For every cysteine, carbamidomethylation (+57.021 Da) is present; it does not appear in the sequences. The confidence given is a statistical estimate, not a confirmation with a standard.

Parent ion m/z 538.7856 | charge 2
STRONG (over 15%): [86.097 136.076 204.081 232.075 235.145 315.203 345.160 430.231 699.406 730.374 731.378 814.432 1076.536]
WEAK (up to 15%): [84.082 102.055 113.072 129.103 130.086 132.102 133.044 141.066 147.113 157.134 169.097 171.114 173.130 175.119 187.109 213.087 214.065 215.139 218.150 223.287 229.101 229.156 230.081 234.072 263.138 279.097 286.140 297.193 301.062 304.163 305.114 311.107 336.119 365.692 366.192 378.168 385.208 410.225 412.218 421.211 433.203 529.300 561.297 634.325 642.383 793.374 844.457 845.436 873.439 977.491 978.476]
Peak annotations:
mz,ion
315.203,y3
136.076,immonium Y
235.145,a2
814.432,y8
86.097,immonium L/I
699.406,y7
430.231,y4
286.140,int. DGL
147.113,y1
529.300,y5
263.138,b2
977.491,y9
129.103,y1-H2O
218.150,y2
279.097,int. YD
385.208,int. DGLV
169.097,int. PA
84.082,immonium K-NH3
412.218,y4-H2O
130.086,y1-NH3
642.383,y6
378.168,b3
297.193,y3-H2O
171.114,int. GL
336.119,int. YDG
213.087,int. DP
Suggested sequence: VYDGLVDPAK
Confidence in the match: high, 99%
Modifications: none; Chemical formula: C49H77N11O16; Calculated mass: 1075.5550 Da; Mass error: +1.6 ppm; Cleavages seen: 9 of 9; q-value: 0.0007; From protein: Amine oxidase (SMACR_00731, A0A8S9A3S4); Protein positions: 77-86; Precursor neutral mass: 1075.557 Da; Order taken from the database: none

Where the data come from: This one is from Sordaria macrospora. Conditions of this sample: material: mycelium; medium: Sordaria Westergaard's medium with 50 nM biotin and 40 mg/L arginine; time: 4 days growth; treatment: biotin boost 10 µM, 30 min; extract: biotin affinity purification (Strep-Tactin). The digest was prepared with trypsin. The mass spectrometer was Q Exactive HF. Multiply charged fragments may be listed at their singly charged m/z, since the data were charge-deconvoluted.